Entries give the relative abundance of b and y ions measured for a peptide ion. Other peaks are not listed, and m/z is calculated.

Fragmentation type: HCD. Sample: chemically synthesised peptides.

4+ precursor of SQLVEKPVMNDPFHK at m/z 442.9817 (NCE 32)
147.113 (531) (y1)
216.098 (936) (b2)
264.650 (502) (y4^2+)
284.172 (767) (y2)
329.182 (288) (b3)
428.250 (55) (b4)
431.240 (236) (y3)
480.915 (45) (y12^3+)
494.239 (266) (y8^2+)
528.293 (999) (y4)
542.766 (344) (y9^2+)
606.813 (173) (y10^2+)
643.320 (127) (y5)
720.869 (63) (y12^2+)
757.363 (284) (y6)
888.403 (285) (y7)
987.472 (328) (y8)
1084.524 (401) (y9)

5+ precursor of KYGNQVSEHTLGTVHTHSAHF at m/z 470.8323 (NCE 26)
166.086 (526) (y1)
303.145 (35) (y2)
350.164 (31) (y6^2+)
418.694 (47) (y7^2+)
463.230 (80) (b4)
468.228 (72) (y8^2+)
482.241 (156) (y13^3+)
525.255 (48) (y14^3+)
547.262 (110) (y10^2+)
554.266 (999) (y15^3+)
584.960 (52) (b16^3+)
587.289 (230) (y16^3+)
591.289 (273) (b5)
598.273 (66) (y5)
603.804 (75) (y11^2+)
654.328 (93) (y12^2+)
699.321 (59) (y6)
722.858 (53) (y13^2+)

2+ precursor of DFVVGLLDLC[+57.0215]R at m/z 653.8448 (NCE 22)
175.119 (28) (y1)
263.103 (465) (b2)
335.150 (81) (y2)
362.171 (783) (b3)
448.234 (73) (y3)
461.239 (261) (b4)
473.263 (137) (y8^2+)
518.261 (120) (b5)
522.797 (162) (y9^2+)
563.261 (345) (y4)
596.331 (6) (y10^2+)
631.345 (223) (b6)
676.345 (465) (y5)
744.429 (96) (b7)
789.429 (164) (y6)
846.450 (999) (y7)
859.456 (20) (b8)
945.519 (590) (y8)
972.540 (19) (b9)
1044.587 (67) (y9)
1132.571 (6) (b10)

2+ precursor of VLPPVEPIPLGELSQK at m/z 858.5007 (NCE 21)
147.113 (3) (y1)
213.160 (14) (b2)
310.213 (7) (b3)
362.203 (2) (y3)
506.334 (2) (b5)
635.376 (16) (b6)
703.898 (4) (y13^2+)
752.424 (999) (y14^2+)
808.967 (9) (y15^2+)
845.513 (3) (b8)
871.488 (8) (y8)
1081.625 (21) (y10)
1210.668 (4) (y11)
1406.789 (15) (y13)
1503.842 (7) (y14)

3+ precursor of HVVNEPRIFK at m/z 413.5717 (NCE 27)
147.113 (193) (y1)
204.136 (5) (y3^2+)
225.627 (5) (b4^2+)
237.135 (453) (b2)
282.187 (3) (y4^2+)
290.148 (5) (b5^2+)
294.181 (57) (y2)
330.713 (999) (y5^2+)
336.203 (97) (b3)
395.235 (15) (y6^2+)
416.725 (226) (b7^2+)
450.246 (157) (b4)
452.256 (104) (y7^2+)
473.267 (252) (b8^2+)
501.790 (473) (y8^2+)
546.801 (389) (b9^2+)
551.324 (290) (y9^2+)
563.366 (15) (y4)
579.289 (303) (b5)
660.419 (202) (y5)
789.462 (51) (y6)
903.505 (140) (y7)
945.526 (9) (b8)
1002.573 (15) (y8)